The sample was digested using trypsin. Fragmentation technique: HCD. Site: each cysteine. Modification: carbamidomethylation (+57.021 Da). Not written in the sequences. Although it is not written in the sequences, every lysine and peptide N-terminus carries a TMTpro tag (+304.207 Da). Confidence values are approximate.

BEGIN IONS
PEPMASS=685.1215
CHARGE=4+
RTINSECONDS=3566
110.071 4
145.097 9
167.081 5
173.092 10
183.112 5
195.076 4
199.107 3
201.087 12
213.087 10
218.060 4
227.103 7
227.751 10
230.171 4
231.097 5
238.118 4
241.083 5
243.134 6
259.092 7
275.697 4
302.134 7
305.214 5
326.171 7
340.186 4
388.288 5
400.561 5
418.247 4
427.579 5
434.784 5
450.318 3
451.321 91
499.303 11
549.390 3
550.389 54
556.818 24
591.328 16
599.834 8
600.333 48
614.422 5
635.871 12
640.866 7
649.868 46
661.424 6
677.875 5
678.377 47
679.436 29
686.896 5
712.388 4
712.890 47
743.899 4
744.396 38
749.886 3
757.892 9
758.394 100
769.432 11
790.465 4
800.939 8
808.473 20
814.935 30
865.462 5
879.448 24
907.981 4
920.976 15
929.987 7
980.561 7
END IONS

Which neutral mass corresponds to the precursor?
2736.457 Da. Working: subtract the proton mass 1.00728 from the m/z, then multiply by 4.

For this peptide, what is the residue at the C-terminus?
K = lysine.

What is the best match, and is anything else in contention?
KMEDSVGCLETAEEVK
Confidence: very high, 99%

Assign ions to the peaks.
* 451.321 = y1
* 550.389 = y2
* 275.697 = y2²⁺
* 679.436 = y3
* 808.473 = y4
* 980.561 = y6
* 434.784 = b2²⁺
* 499.303 = b3²⁺
* 556.818 = b4²⁺
* 600.333 = b5²⁺
* 649.868 = b6²⁺
* 678.377 = b7²⁺
* 758.394 = b8²⁺
* 814.935 = b9²⁺
* 879.448 = b10²⁺
* 929.987 = b11²⁺
* 661.424 = y3-H2O
* 790.465 = y4-H2O
* 591.328 = b5-H2O²⁺
* 640.866 = b6-H2O²⁺
* 749.886 = b8-NH3²⁺
* 920.976 = b11-H2O²⁺
* 145.097 = internal TA-CO
* 173.092 = internal TA
* 201.087 = internal AE
* 213.087 = internal ET-H2O
* 218.060 = internal GC
* 231.097 = internal ET
* 241.083 = internal EE-H2O
* 243.134 = internal LE
* 259.092 = internal EE
* 302.134 = internal DSV
* 305.214 = cleaved tag

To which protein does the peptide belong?
Myosin-9 (MYH9, P35579), residues 1372 to 1387.

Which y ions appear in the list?
y1, y2, y3, y4 and y6.